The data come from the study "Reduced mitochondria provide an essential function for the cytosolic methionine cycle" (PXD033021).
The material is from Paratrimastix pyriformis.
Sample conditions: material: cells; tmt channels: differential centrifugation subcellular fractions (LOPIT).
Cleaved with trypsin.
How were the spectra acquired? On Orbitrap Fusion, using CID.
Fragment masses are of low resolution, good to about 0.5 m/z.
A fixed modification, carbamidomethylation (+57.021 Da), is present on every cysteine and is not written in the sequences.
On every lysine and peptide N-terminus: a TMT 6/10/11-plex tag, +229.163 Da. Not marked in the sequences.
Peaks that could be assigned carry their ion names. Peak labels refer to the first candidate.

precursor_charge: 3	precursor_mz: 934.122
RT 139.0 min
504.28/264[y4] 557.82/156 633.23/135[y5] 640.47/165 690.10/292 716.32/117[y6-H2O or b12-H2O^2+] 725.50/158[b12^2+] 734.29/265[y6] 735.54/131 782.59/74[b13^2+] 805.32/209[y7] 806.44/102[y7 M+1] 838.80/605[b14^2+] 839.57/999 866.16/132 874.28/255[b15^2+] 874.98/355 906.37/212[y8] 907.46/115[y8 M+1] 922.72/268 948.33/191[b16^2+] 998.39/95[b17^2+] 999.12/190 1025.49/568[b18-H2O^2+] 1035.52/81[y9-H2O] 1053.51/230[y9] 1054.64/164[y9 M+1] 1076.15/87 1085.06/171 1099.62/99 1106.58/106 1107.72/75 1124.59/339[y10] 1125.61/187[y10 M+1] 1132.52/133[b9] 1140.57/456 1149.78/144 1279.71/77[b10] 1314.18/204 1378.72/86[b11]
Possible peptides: {"AAEEENTSAFVANIAFTATEDDVR": "90%"}
Monoisotopic mass: 2799.3402 Da
Matched intensity: 54%
Protein: RNA binding protein (PAPYR_1901, A0ABQ8UYD9)
Location: 106-129
Organism: Paratrimastix pyriformis
Observed mass: 2799.344 Da